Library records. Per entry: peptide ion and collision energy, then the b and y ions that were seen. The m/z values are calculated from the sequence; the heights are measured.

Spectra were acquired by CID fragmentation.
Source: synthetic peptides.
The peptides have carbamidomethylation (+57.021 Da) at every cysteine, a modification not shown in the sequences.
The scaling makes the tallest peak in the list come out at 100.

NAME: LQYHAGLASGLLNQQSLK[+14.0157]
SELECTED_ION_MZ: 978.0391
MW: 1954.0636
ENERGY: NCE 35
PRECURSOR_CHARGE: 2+
361.245 / 5 <y3>
405.213 / 3 <b3>
471.246 / 1 <b9++>
489.303 / 4 <y4>
542.272 / 15 <b4>
586.835 / 3 <y11++>
613.309 / 29 <b5>
617.362 / 7 <y5>
670.331 / 12 <b6>
707.407 / 3 <y14++>
731.405 / 26 <y6>
733.891 / 3 <b14++>
775.936 / 43 <y15++>
783.415 / 40 <b7>
797.920 / 2 <b15++>
841.436 / 2 <b16++>
844.489 / 21 <y7>
854.452 / 41 <b8>
857.468 / 48 <y16++>
897.979 / 4 <b17++>
921.497 / 4 <y17++>
941.484 / 22 <b9>
957.573 / 9 <y8>
998.505 / 4 <b10>
1014.594 / 43 <y9>
1101.626 / 73 <y10>
1111.589 / 18 <b11>
1172.663 / 93 <y11>
1224.674 / 19 <b12>
1285.747 / 19 <y12>
1338.716 / 5 <b13>
1342.769 / 100 <y13>
1413.806 / 64 <y14>
1466.775 / 5 <b14>
1550.865 / 11 <y15>
1594.834 / 6 <b15>
1681.866 / 1 <b16>
1713.928 / 4 <y16>
1794.950 / 6 <b17>
$$$$

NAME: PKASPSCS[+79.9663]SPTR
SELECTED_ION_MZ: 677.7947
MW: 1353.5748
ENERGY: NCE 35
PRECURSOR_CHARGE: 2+
226.155 / 2 <b2>
297.192 / 1 <b3>
373.219 / 2 <y3>
384.224 / 3 <b4>
460.251 / 5 <y4>
627.250 / 1 <y5>
629.268 / 100 <y11++>
874.312 / 2 <y7>
971.365 / 6 <y8>
1058.397 / 2 <y9>
1129.434 / 5 <y10>
$$$$

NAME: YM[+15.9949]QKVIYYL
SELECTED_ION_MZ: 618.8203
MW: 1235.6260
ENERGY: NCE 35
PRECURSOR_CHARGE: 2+
295.165 / 47 <y2>
311.106 / 6 <b2>
390.210 / 2 <b6++>
439.165 / 4 <b3>
458.229 / 32 <y3>
463.771 / 3 <y7++>
471.741 / 25 <b7++>
537.289 / 2 <y8++>
553.273 / 100 <b8++>
567.260 / 5 <b4>
571.313 / 5 <y4>
666.328 / 13 <b5>
670.381 / 2 <y5>
779.412 / 61 <b6>
798.476 / 4 <y6>
926.535 / 17 <y7>
942.475 / 91 <b7>
1105.539 / 11 <b8>
$$$$

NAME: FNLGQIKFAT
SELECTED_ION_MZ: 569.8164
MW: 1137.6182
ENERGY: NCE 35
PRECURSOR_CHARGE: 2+
191.103 / 1 <y2>
262.119 / 8 <b2>
338.171 / 2 <y3>
375.203 / 4 <b3>
401.235 / 2 <b7++>
432.224 / 2 <b4>
439.261 / 6 <y8++>
466.266 / 9 <y4>
474.769 / 16 <b8++>
496.282 / 23 <y9++>
510.287 / 57 <b9++>
560.283 / 100 <b5>
579.350 / 4 <y5>
673.367 / 7 <b6>
707.409 / 4 <y6>
764.430 / 10 <y7>
801.462 / 4 <b7>
877.514 / 8 <y8>
948.530 / 5 <b8>
1019.567 / 17 <b9>
$$$$

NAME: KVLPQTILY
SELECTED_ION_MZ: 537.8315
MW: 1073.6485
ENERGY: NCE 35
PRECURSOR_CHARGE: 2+
182.081 / 21 <y1>
228.171 / 2 <b2>
295.165 / 33 <y2>
341.255 / 70 <b3>
390.753 / 13 <b7++>
408.249 / 3 <y3>
438.307 / 7 <b4>
447.295 / 49 <b8++>
509.297 / 5 <y4>
566.366 / 7 <b5>
667.414 / 6 <b6>
734.408 / 100 <y6>
780.498 / 57 <b7>
847.492 / 5 <y7>
893.582 / 62 <b8>
$$$$

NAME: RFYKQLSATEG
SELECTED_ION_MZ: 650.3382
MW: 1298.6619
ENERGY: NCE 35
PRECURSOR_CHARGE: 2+
205.082 / 2 <y2>
304.177 / 7 <b2>
306.130 / 18 <y3>
362.200 / 4 <b5++>
377.167 / 6 <y4>
417.222 / 3 <y8++>
418.742 / 7 <b6++>
462.259 / 2 <b7++>
464.199 / 9 <y5>
467.240 / 42 <b3>
497.777 / 15 <b8++>
498.753 / 6 <y9++>
548.301 / 28 <b9++>
572.288 / 8 <y10++>
577.283 / 32 <y6>
595.335 / 77 <b4>
612.822 / 100 <b10++>
705.341 / 19 <y7>
723.394 / 49 <b5>
833.436 / 9 <y8>
836.478 / 79 <b6>
923.510 / 28 <b7>
994.547 / 65 <b8>
996.500 / 4 <y9>
1095.595 / 9 <b9>
1143.568 / 4 <y10>
$$$$

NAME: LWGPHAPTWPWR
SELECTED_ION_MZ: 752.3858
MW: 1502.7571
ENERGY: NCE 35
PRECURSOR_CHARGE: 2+
300.171 / 1 <b2>
357.192 / 1 <b3>
457.238 / 1 <y7++>
458.251 / 22 <y3>
525.767 / 26 <y8++>
572.290 / 1 <b10++>
574.293 / 25 <y9++>
591.304 / 11 <b5>
602.804 / 61 <y10++>
644.330 / 7 <y4>
662.341 / 47 <b6>
695.844 / 32 <y11++>
745.378 / 3 <y5>
842.431 / 100 <y6>
860.441 / 2 <b8>
913.468 / 31 <y7>
1046.521 / 18 <b9>
1050.527 / 5 <y8>
1143.573 / 1 <b10>
1147.580 / 5 <y9>
1204.601 / 12 <y10>
1329.653 / 4 <b11>
$$$$

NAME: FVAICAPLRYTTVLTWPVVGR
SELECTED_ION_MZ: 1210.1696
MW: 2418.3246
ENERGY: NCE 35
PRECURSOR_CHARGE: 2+
527.330 / 64 <y5>
596.321 / 5 <b10++>
614.856 / 18 <y11++>
662.333 / 9 <b6>
696.388 / 23 <y12++>
697.368 / 9 <b12++>
713.409 / 32 <y6>
746.903 / 9 <b13++>
774.438 / 14 <y13++>
803.445 / 9 <b14++>
814.457 / 41 <y7>
830.980 / 5 <y14++>
853.969 / 9 <b15++>
872.470 / 5 <b8>
879.507 / 45 <y15++>
915.025 / 55 <y16++>
927.541 / 77 <y8>
947.008 / 9 <b16++>
995.041 / 23 <y17++>
1026.609 / 32 <y9>
1028.571 / 50 <b9>
1045.069 / 5 <b18++>
1051.583 / 27 <y18++>
1087.101 / 27 <y19++>
1123.114 / 9 <b20++>
1127.657 / 36 <y10>
1136.635 / 18 <y20++>
1191.634 / 23 <b10>
1228.705 / 45 <y11>
1292.682 / 14 <b11>
1391.768 / 86 <y12>
1393.730 / 18 <b12>
1492.798 / 50 <b13>
1605.882 / 68 <b14>
1706.930 / 64 <b15>
1758.006 / 9 <y15>
1893.009 / 100 <b16>
$$$$

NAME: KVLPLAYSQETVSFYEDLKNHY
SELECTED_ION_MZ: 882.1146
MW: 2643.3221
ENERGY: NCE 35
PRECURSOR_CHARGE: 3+
341.255 / 6 <b3>
433.183 / 2 <y3>
438.307 / 1 <b4>
500.795 / 1 <b9++>
541.251 / 2 <y8++>
551.392 / 3 <b5>
561.278 / 3 <y4>
615.840 / 1 <b11++>
622.429 / 4 <b6>
658.301 / 4 <y10++>
665.374 / 4 <b12++>
674.362 / 5 <y5>
707.836 / 2 <y11++>
708.890 / 2 <b13++>
758.359 / 2 <y12++>
782.424 / 3 <b14++>
785.492 / 6 <b7>
789.389 / 6 <y6>
822.881 / 5 <y13++>
863.956 / 15 <b15++>
872.524 / 4 <b8>
918.432 / 6 <y7>
930.426 / 6 <y15++>
985.991 / 2 <b17++>
1000.583 / 2 <b9>
1011.958 / 11 <y16++>
1042.533 / 1 <b18++>
1047.476 / 13 <y17++>
1081.495 / 9 <y8>
1104.018 / 2 <y18++>
1106.580 / 2 <b19++>
1129.625 / 3 <b10>
1152.545 / 100 <y19++>
1163.602 / 7 <b20++>
1209.087 / 31 <y20++>
1228.563 / 4 <y9>
1230.673 / 3 <b11>
1232.131 / 3 <b21++>
1258.621 / 16 <y21++>
1315.595 / 9 <y10>
1329.741 / 4 <b12>
1414.664 / 2 <y11>
1416.773 / 2 <b13>
1515.711 / 2 <y12>
1563.842 / 1 <b14>
$$$$